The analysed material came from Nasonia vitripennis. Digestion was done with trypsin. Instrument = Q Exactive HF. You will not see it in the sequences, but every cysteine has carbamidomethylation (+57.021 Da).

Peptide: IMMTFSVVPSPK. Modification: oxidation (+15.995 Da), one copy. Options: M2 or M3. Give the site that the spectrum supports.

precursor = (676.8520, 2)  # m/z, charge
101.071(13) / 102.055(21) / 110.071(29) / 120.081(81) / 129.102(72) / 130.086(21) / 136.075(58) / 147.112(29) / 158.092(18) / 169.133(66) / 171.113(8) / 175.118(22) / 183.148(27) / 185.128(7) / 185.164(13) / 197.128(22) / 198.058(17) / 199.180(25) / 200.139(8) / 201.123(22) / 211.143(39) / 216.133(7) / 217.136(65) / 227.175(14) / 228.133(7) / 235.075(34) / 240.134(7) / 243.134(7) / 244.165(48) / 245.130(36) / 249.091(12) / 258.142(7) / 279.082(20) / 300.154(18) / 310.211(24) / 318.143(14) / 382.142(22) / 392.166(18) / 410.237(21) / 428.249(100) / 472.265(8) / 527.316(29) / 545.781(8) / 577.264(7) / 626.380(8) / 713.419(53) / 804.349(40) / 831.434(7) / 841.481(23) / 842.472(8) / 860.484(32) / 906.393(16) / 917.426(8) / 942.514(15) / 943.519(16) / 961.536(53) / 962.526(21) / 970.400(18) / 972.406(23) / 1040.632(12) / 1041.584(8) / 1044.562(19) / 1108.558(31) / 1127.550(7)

Compatible with b2 at 245.130 and y10 at 1108.558: M3. Not compatible: M2. The location is M3: IMM[Oxidation]TFSVVPSPK.

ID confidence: firm, 99%
Peak labels:
mz,ion
120.081,Imm-F
129.102,y1-18
130.086,y1-17
147.112,y1
169.133,int VP-28
197.128,int VP
217.136,a2
244.165,y2
245.130,b2
249.091,int M[Oxidation]T
279.082,int MM[Oxidation]
392.166,b3
410.237,y4-18
428.249,y4
472.265,y9-18^2
527.316,y5
545.781,y10-18^2
626.380,y6
713.419,y7
842.472,y8-18
860.484,y8
943.519,y9-18
961.536,y9
1044.562,y10-64
1108.558,y10